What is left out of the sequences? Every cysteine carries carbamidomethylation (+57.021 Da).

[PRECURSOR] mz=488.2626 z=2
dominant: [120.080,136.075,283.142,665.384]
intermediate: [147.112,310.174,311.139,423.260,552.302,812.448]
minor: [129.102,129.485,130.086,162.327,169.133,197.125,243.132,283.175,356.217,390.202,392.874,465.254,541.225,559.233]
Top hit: YFIELYK [0.99]
Chemical formula: C50H70N8O12 | Bond coverage: 6 of 6 | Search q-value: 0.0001 | Species: Caenorhabditis elegans | Stretches of unproven order: none
Assignments:
m/z 147.112: y1
m/z 310.174: y2
m/z 423.260: y3
m/z 552.302: y4
m/z 665.384: y5
m/z 812.448: y6
m/z 311.139: b2
m/z 129.102: y1-H2O
m/z 130.086: y1-NH3
m/z 283.142: a2
m/z 243.132: int. IE
m/z 356.217: int. IEL
m/z 390.202: int. FIE
m/z 120.080: Imm-F
m/z 136.075: Imm-Y

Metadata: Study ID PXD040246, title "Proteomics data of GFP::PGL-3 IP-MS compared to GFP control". Organism of origin: Caenorhabditis elegans. Sample conditions: material: embryos; treatment: heat stress (26 °C); extract: GFP-Trap immunoprecipitation. Digestion enzyme: trypsin. Instrument used: Orbitrap Exploris 480. Fragmentation used: HCD.